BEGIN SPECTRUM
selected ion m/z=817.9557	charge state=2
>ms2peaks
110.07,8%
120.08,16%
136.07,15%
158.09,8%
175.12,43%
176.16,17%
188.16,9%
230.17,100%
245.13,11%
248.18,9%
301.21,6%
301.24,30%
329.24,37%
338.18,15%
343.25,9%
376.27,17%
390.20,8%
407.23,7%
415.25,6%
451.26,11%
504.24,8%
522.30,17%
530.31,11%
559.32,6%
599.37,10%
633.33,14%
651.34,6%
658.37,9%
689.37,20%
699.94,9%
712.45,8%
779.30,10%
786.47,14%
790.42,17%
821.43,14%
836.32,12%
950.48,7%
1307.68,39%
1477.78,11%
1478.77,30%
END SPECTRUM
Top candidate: (tmt)-ANLALVVGTSSW(diox)R
Conf.: 35%
Marked peaks:
- 175.12: y1
- 301.21: b1
- 415.25: b2
- 599.37: b4
- 712.45: b5
- 158.09: y1-NH3
- 230.17: tag ion

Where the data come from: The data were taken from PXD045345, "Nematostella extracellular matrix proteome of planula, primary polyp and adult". This one is from Nematostella vectensis. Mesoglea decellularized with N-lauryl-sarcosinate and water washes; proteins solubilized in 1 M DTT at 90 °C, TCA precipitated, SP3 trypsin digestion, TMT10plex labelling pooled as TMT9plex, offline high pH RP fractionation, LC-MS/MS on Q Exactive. Experimental condition: material: decellularized mesoglea (extracellular matrix). Enzymatic digestion was performed using trypsin. Spectra were acquired on Q Exactive.